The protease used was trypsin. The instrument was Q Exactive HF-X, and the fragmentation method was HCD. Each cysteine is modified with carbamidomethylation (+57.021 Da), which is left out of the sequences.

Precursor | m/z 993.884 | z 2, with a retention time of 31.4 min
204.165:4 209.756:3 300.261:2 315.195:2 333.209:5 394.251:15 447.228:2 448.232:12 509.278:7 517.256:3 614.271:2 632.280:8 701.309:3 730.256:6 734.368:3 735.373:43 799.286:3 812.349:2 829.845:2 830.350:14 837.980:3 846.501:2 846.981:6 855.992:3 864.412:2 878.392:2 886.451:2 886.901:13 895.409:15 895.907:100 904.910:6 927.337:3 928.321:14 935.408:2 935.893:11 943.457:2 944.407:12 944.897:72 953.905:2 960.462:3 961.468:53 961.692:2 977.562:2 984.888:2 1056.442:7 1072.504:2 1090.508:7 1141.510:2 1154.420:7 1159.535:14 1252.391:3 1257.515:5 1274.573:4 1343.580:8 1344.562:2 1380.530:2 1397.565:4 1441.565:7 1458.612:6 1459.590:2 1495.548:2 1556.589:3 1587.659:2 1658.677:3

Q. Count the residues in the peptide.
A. It has 16 residues.

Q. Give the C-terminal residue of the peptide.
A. Arginine, R.

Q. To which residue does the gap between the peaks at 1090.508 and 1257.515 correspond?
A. It works out to 167.007, which fits serine (S) with phosphorylation (residue mass 166.998).

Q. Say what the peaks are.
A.
b2: 204.165
b3-18: 315.195
b3: 333.209
y3: 394.251
b4: 448.232
y4: 509.278
b5-98: 517.256
b6-98: 632.280
b6: 730.256
y6: 735.373
b7-98: 799.286
y7: 864.412
b8-98: 928.321
y8-18: 943.457
p-98(2+): 944.897
y8: 961.468
p-18(2+): 984.888
y9-18: 1072.504
y9: 1090.508
b10-98: 1154.420
y10-98: 1159.535
b10: 1252.391
y10: 1257.515
y11-98: 1274.573
b12-98: 1380.530
y12-98: 1441.565
b13-98: 1495.548
y13-98: 1556.589

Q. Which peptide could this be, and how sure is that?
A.
* K(+4)AEDS(ph)DS(ph)EPEPEDNVR(+6) (confidence 99%)

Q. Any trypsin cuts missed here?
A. None present.